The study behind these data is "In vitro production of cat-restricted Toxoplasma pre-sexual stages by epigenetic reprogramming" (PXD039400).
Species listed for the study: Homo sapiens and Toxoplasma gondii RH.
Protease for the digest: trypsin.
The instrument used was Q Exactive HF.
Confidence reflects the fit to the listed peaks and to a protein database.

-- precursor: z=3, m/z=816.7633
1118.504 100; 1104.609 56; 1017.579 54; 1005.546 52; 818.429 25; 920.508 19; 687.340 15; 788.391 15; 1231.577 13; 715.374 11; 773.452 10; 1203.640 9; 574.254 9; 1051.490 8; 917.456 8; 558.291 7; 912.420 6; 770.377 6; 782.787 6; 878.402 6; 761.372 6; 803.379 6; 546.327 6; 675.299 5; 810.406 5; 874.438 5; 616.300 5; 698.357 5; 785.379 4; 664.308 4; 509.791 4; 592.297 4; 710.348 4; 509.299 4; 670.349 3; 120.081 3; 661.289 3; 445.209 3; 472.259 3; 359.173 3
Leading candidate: IPAFEETQSDLLSPFNLSGVVGK
How sure: good, 90%
Lower-ranked matches: none
Modifications: none; Molecular formula: C111H174N26O36; Explained intensity: 64%; Cleavages seen: 10 of 22; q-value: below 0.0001; Organism: Toxoplasma gondii; Order not fixed by the main ion series: I1-E5, Q8-D10, N16-L17, S18-K23
Peak annotations:
  1118.504 b10
  1104.609 y11
  1017.579 y10
  920.508 y9
  687.340 b6
  788.391 b7
  1231.577 b11
  773.452 y8
  574.254 internal PAFEE
  558.291 b5
  770.377 b7-18
  546.327 y6
  675.299 internal PAFEET
  509.299 y10^2
  120.081 imm. F
  445.209 internal PAFE
  472.259 internal PFNL
  359.173 internal PFN